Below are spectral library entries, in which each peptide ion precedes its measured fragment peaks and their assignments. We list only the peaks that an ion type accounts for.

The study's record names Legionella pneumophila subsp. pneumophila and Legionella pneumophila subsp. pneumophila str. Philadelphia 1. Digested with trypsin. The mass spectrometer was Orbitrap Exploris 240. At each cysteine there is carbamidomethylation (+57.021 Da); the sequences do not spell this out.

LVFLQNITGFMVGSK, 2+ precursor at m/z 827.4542
120.081;1000(imm F) 129.102;195(y(1)-H2O) 130.087;98(y(1)-NH3) 147.113;109(y(1)) 185.164;519(a(2)) 213.159;674(b(2)) 233.165;178(int. FL-CO) 242.150;206(int. LQ)
243.108;133(int. QN) 261.160;113(int. FL) 291.167;265(y(3)) 360.229;399(b(3)) 390.236;323(y(4)) 521.276;155(y(5)) 725.367;325(y(7)) 939.502;121(y(9))
1053.541;687(y(10)) 1164.565;188(y(11)-NH3) 1181.604;224(y(11)) 1294.679;167(y(12))
Match confidence: 99%

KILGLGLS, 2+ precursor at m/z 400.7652
219.134;167(y(2)) 228.134;221(int. GLG) 258.146;144(y(3)-H2O) 284.197;129(int. ILG) 327.278;88(a(3)) 341.219;461(int. LGLG) 355.272;122(b(3)) 384.296;79(a(4))
412.293;190(b(4)) 497.382;98(a(5)) 525.375;198(b(5)) 554.403;409(a(6)) 564.387;197(b(6)-H2O) 582.396;1000(b(6)) 667.488;236(a(7)) 695.484;208(b(7))
Match confidence: 98%